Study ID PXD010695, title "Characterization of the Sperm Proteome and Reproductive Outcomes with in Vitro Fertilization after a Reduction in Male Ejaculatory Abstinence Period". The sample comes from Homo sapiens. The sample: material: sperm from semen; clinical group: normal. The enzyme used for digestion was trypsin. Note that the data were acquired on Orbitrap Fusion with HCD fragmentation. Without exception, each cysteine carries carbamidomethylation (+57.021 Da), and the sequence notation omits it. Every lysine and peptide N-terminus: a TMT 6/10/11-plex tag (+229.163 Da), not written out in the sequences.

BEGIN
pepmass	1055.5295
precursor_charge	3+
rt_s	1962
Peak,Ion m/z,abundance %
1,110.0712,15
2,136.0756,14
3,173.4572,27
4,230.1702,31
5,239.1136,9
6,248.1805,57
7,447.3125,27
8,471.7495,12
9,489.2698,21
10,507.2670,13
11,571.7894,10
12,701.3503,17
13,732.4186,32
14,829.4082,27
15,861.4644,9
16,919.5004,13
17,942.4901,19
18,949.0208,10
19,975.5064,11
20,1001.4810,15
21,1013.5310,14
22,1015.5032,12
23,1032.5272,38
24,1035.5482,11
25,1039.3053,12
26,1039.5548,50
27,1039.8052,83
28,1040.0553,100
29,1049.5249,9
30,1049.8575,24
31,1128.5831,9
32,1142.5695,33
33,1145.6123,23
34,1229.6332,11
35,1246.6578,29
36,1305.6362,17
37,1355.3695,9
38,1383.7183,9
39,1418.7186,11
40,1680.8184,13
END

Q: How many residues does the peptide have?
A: 25 amino acid residues.

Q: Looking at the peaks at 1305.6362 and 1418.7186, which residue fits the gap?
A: The gap comes to 113.0824. The residue that fits is leucine or isoleucine (L/I), residue mass 113.0841.

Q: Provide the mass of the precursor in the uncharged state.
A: The expression (m/z − 1.00728) × 3 evaluates to 3163.567 Da.

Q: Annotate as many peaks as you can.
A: 110.0712 (Imm-H) | 136.0756 (Imm-Y) | 230.1702 (tag ion) | 239.1136 (internal TH) | 489.2698 (b(3)) | 701.3503 (b(5)) | 732.4186 (y(4)) | 829.4082 (b(7)) | 861.4644 (y(5)) | 942.4901 (b(8)) | 975.5064 (y(6)) | 1001.4810 (b(17)-H2O^2) | 1013.5310 (b(9)) | 1015.5032 (y(7)-NH3) | 1032.5272 (y(7)) | 1049.5249 (precursor-H2O^3) | 1049.8575 (precursor-NH3^3) | 1128.5831 (y(8)-NH3) | 1142.5695 (b(10)) | 1145.6123 (y(8)) | 1229.6332 (y(9)-NH3) | 1246.6578 (y(9)) | 1305.6362 (b(11)) | 1383.7183 (y(10)) | 1418.7186 (b(12)) | 1680.8184 (b(14))

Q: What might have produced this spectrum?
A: MGAPDAGLAEYLFDTHTLGNENKQN
Match probability: 99%

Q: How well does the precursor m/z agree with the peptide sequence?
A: Calculated m/z: 1055.5289; error: +0.5 ppm.

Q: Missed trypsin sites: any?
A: Missed cleavage count: 1; located after K23.

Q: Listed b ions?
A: b3, b5, b7, b8, b9, b10, b11, b12 and b14.